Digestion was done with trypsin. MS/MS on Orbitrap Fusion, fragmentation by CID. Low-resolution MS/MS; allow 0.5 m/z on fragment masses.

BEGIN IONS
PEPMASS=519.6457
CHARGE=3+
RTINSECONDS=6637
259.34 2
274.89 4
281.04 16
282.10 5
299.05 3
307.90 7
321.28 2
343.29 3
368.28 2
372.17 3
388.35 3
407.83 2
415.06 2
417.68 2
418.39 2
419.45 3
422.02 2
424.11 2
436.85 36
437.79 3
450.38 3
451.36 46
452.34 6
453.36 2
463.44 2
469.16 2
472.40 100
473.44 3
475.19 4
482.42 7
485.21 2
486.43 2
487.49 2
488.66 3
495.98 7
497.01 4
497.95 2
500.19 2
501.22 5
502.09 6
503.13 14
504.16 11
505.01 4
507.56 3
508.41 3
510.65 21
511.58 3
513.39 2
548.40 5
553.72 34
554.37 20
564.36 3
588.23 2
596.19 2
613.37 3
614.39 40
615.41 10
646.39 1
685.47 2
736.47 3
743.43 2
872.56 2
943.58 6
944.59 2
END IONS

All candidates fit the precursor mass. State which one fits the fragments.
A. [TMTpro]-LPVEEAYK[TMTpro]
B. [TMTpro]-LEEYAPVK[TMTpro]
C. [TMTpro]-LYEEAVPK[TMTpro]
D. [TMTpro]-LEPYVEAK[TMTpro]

A, i.e. [TMTpro]-LPVEEAYK[TMTpro]. The matched b and y ions number 11 for A, 2 for B, 6 for C and 2 for D.

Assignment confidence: 0.99
Peak labels: 451.36 is y1, 614.39 is y2, 685.47 is y3, 343.29 is y3++, 407.83 is y4++, 743.43 is b4, 872.56 is b5, 436.85 is b5++, 553.72 is b7++, 472.40 is y5++ or b6++, 452.34 is y1 iso1, 615.41 is y2 iso1